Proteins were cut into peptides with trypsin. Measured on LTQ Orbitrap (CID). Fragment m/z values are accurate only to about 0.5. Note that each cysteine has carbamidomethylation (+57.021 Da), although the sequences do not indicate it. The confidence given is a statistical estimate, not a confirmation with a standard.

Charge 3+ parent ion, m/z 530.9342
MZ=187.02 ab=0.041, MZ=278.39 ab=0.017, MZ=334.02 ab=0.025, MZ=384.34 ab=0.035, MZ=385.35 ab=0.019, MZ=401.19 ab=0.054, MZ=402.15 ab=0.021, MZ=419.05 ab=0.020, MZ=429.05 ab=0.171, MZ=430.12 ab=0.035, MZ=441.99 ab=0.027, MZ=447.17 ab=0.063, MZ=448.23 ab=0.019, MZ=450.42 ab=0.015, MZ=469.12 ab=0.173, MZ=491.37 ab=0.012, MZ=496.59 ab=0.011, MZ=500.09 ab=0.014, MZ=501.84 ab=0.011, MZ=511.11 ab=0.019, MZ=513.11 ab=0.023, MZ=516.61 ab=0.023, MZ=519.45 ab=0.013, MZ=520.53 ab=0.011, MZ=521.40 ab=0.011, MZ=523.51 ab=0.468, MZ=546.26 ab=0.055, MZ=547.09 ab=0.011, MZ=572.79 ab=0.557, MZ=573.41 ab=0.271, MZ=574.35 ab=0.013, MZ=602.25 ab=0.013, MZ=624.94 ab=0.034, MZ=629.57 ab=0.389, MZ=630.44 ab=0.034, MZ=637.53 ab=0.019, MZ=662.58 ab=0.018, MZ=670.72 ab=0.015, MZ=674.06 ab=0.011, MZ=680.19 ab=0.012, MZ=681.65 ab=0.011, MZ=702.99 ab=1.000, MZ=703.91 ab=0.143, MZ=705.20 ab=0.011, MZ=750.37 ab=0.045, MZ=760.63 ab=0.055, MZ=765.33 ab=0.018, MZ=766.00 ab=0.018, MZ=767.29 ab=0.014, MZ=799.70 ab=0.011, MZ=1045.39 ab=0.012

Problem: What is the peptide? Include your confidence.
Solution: ADFLVYDVLDQHR - 99%

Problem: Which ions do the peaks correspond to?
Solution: 187.02 = b(2); 334.02 = b(3); 384.34 = y(6)^2; 429.05 = b(4)-H2O; 430.12 = b(4)-H2O 13C; 441.99 = y(7)^2; 447.17 = b(4); 448.23 = b(4) 13C; 469.12 = y(11)^3; 523.51 = y(8)^2; 546.26 = b(5); 547.09 = b(5) 13C; 572.79 = y(9)^2; 629.57 = y(10)^2; 702.99 = y(11)^2; 750.37 = y(6)-NH3; 760.63 = y(12)^2

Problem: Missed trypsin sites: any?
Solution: Count: 0.

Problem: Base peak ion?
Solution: The signal at m/z 702.99 is annotated y(11)^2: the last 11 residues (FLVYDVLDQHR), charge 2+.